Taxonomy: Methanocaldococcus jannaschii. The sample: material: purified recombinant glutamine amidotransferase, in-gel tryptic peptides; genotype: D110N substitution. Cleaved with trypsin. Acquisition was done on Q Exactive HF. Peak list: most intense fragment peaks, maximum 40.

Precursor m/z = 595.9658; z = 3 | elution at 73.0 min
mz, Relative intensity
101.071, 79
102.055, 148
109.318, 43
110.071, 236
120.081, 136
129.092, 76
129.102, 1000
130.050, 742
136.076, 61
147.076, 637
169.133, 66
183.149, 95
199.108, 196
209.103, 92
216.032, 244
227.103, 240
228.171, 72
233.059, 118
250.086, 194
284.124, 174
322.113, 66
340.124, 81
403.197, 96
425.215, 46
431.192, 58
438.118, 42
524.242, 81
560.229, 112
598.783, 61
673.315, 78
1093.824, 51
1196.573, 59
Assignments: {"Q immonium": 101.071, "E immonium": 102.055, "H immonium": 110.071, "F immonium": 120.081, "y1-NH3": 130.050, "y1": 147.076, "b2": 228.171, "y2-NH3": 233.059, "y2": 250.086, "internal PEG": 284.124, "internal HSD-H2O": 322.113, "internal HSD": 340.124, "internal PEGF": 431.192, "internal PEGFEI": 673.315}
Candidates:
  KVPEGFEILAHSDICQ (prob. 60%)
Observed mass: 1784.876 Da